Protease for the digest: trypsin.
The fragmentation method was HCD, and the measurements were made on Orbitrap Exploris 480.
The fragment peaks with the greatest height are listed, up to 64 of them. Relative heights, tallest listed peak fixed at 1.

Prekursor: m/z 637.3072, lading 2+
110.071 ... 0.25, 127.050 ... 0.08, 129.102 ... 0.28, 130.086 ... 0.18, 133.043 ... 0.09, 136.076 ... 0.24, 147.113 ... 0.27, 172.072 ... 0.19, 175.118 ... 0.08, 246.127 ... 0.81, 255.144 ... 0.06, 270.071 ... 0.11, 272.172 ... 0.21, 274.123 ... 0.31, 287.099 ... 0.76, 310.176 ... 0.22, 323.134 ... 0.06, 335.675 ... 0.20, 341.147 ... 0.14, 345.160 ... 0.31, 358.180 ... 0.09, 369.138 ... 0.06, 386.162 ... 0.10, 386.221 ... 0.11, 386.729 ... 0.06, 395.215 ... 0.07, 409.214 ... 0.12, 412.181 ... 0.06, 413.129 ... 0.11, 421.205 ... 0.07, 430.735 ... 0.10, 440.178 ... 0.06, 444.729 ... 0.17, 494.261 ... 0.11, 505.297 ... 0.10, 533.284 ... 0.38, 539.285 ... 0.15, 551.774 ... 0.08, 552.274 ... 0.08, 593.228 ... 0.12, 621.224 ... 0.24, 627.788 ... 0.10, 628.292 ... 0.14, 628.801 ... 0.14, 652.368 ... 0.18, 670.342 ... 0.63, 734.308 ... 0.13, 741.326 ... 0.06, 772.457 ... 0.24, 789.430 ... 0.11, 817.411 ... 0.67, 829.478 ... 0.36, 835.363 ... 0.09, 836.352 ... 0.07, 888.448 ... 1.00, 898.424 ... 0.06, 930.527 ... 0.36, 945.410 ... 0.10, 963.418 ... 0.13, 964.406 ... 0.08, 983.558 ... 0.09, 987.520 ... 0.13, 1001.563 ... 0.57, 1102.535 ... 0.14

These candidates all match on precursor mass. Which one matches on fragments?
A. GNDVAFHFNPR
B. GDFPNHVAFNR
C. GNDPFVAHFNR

A

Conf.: near certain, 99%
Identified fragments:
888.45 y7
287.10 b3
817.41 y6
670.34 y5
533.28 y4
110.07 immonium H
272.17 y2
335.68 y5²⁺
172.07 b2
444.73 y7²⁺
628.80 precursor-NH3²⁺
1102.54 y9
628.29 precursor-H2O²⁺
987.52 y8
409.21 y6²⁺
494.26 y8²⁺
270.07 b3-NH3
386.22 y3
386.16 b4
552.27 y9²⁺ 13C
175.12 y1
551.77 y9²⁺
440.18 b5-NH3
369.14 b4-NH3
741.33 b7
255.14 y2-NH3
Further peaks fit a co-eluting peptide: C[Carbamidomethyl]LATGPGIASTVK, charge 2, m/z 637.84; its peaks: y1 147.11, b2 274.12, b3 345.16, y5 505.30, y8 772.46, y9 829.48, y10 930.53, y11 1001.56